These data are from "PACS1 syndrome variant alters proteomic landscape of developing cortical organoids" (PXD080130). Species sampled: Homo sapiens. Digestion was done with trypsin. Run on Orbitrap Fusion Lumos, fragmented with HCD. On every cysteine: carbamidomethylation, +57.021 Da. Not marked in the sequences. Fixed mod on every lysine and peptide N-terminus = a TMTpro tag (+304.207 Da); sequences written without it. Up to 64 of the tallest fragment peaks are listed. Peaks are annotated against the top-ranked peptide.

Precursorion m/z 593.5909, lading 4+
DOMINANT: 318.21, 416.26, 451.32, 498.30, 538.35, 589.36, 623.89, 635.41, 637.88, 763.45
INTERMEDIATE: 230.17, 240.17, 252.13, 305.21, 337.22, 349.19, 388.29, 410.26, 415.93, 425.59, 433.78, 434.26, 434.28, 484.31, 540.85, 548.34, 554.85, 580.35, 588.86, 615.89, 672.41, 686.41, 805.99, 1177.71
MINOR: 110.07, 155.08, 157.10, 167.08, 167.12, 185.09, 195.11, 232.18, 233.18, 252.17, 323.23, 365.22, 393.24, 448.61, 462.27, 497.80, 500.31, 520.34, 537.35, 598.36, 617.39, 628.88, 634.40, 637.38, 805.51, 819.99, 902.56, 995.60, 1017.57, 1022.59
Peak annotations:
ion	m/z
y1+	451.32
y2+	538.35
y3+	635.41
y3++	318.21
y5+	805.51
y6+	902.56
y7++	500.31
b1+	434.26
b2++	433.78
b3+	995.60
b3++	498.30
b4++	554.85
y2-H2O+	520.34
y3-H2O+	617.39
b5-H3PO4+	1177.71
b5-H3PO4++	589.36
b6-H3PO4++	637.88
b7-H3PO4++	686.41
b9-H3PO4++	763.45
b10-H3PO4++	819.99
internal PG	155.08
internal PS-CO	157.10
internal PS-H2O	167.08
internal PP-CO	167.12
internal PS	185.09
internal PP	195.11
internal PPG	252.13
internal PPPG	349.19
internal PPGL	365.22
internal PPPGL	462.27
intact tag	305.21
ID: EKELS(ph)PPPGLPSK (confident)
Modifications: phosphorylation on S5
Error: -1.5 ppm
Backbone bonds with an ion: 10 of 12
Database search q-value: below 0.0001
Organism: Homo sapiens
Neutral mass: 2370.334 Da